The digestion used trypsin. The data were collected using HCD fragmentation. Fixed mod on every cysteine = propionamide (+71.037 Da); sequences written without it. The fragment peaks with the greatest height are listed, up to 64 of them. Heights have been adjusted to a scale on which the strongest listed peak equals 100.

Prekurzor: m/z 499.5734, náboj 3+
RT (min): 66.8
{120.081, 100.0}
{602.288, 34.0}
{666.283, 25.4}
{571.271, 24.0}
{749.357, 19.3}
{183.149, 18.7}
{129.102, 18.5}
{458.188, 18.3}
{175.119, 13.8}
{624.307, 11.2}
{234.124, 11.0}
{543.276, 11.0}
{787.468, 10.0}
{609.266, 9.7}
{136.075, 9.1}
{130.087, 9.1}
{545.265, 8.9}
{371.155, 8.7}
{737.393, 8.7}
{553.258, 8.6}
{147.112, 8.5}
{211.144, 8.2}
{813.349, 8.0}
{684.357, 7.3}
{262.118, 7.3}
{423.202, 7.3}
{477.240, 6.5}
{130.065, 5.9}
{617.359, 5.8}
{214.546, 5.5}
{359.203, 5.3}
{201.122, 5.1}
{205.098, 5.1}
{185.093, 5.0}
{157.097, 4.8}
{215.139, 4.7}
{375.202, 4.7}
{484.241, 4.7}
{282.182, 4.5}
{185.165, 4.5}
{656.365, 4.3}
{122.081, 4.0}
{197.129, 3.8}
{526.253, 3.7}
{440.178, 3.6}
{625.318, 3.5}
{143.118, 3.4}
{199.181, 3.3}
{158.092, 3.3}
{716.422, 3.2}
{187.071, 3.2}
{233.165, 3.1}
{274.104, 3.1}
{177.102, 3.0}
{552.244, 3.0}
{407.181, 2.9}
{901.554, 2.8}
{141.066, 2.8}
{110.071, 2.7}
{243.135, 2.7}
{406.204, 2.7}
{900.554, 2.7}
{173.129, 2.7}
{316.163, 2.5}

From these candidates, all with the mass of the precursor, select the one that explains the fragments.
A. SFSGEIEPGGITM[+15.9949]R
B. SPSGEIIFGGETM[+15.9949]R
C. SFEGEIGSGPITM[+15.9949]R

Choice B, SPSGEIIFGGETM[+15.9949]R. Counting the matched b and y ions gives 2 for A, 11 for B and 2 for C.

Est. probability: 0.99
Annotation: 120.08: immonium F, 157.10: a2, 158.09: y1-NH3, 175.12: y1, 177.10: int(FG-CO), 185.09: b2, 187.07: int(GE), 205.10: int(FG), 215.14: int(EI-CO), 243.14: int(EI), 262.12: int(FGG), 274.10: int(SGE), 359.20: y3-CH4SO, 371.16: int(PSGE), 375.20: int(IFGG), 407.18: y7++, 423.20: y3, 440.18: b5-H2O, 458.19: b5, 484.24: int(PSGEI), 543.28: a6, 545.27: y5-CH4SO, 552.24: y4, 553.26: b6-H2O, 571.27: b6, 602.29: y6-CH4SO, 609.27: y5, 656.37: a7, 666.28: y6, 684.36: b7, 749.36: y7-CH4SO, 813.35: y7